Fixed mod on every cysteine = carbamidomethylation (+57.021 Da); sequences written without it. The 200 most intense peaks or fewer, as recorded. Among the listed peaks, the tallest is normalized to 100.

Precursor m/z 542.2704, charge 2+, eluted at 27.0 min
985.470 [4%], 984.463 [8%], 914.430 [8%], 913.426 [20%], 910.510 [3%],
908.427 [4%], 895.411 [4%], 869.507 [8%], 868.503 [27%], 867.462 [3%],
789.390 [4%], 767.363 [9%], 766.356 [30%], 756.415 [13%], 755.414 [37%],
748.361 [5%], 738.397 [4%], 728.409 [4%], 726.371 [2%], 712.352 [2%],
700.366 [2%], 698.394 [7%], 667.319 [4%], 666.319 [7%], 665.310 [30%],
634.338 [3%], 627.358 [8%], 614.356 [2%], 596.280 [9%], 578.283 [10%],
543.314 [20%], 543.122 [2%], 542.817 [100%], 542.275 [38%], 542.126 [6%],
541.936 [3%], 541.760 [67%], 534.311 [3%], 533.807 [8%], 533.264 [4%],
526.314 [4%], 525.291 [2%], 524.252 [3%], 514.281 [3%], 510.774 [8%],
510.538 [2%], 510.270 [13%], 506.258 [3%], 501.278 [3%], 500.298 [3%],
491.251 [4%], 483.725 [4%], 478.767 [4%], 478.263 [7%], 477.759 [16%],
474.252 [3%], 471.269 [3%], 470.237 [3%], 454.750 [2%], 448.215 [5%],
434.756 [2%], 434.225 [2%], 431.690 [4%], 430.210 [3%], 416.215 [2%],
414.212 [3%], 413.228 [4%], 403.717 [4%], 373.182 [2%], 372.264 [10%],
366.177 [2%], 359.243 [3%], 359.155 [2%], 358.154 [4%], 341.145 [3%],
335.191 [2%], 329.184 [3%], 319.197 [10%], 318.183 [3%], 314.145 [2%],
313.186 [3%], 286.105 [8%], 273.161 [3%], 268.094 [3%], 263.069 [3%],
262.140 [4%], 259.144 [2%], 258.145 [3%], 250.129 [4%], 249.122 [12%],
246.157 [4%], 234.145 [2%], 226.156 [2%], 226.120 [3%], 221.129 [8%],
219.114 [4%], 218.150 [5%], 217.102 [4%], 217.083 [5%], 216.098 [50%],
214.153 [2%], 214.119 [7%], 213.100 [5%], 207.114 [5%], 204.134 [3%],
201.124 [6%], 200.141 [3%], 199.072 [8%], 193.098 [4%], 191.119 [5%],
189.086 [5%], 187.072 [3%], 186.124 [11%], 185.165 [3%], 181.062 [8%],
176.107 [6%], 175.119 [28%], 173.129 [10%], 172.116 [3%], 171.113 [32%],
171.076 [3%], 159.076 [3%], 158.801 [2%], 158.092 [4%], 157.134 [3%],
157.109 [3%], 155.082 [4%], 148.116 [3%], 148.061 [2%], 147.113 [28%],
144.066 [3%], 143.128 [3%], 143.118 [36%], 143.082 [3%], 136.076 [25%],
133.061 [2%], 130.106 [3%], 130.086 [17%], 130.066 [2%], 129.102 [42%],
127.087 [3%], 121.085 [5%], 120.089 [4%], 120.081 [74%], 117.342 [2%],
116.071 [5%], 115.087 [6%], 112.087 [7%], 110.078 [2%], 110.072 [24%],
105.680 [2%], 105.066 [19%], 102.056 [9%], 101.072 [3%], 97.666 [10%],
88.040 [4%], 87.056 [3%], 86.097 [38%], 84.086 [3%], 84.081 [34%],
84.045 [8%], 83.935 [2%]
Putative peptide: VAFTSSGDTAK - secure
Calculated monoisotopic mass: 1082.5244 Da
Error: +1.7 ppm
Bonds covered: 10 of 10
Cleavage: one end was not made by the enzyme
Residues the ladder does not order: none
Assigned peaks:
  84.081 immonium K-NH3
  88.040 immonium D
  120.081 immonium F
  121.085 immonium F M+1
  129.102 y1-H2O
  130.086 y1-NH3
  130.106 y1-H2O M+1
  143.118 a2
  147.113 y1
  148.116 y1 M+1
  171.113 b2
  172.116 b2 M+1
  200.141 y2-H2O
  201.124 y2-NH3
  218.150 y2
  318.183 b3
  319.197 y3
  416.215 y4-H2O
  434.225 y4
  448.215 y9-H2O^2+
  478.263 a5
  483.725 y10-H2O^2+
  491.251 y5
  506.258 b5
  533.264 precursor-H2O^2+
  578.283 y6
  665.310 y7
  666.319 y7 M+1
  667.319 y7 M+2
  766.356 y8
  767.363 y8 M+1
  895.411 y9-H2O
  913.426 y9
  914.430 y9 M+1
  984.463 y10
  985.470 y10 M+1

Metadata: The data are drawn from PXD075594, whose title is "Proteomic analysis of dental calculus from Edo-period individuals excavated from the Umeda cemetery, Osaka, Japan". The sample: organism: Homo sapiens; material: dental calculus (archaeological). The proteins were cleaved with trypsin. Instrument = Q Exactive Plus; fragmentation = HCD.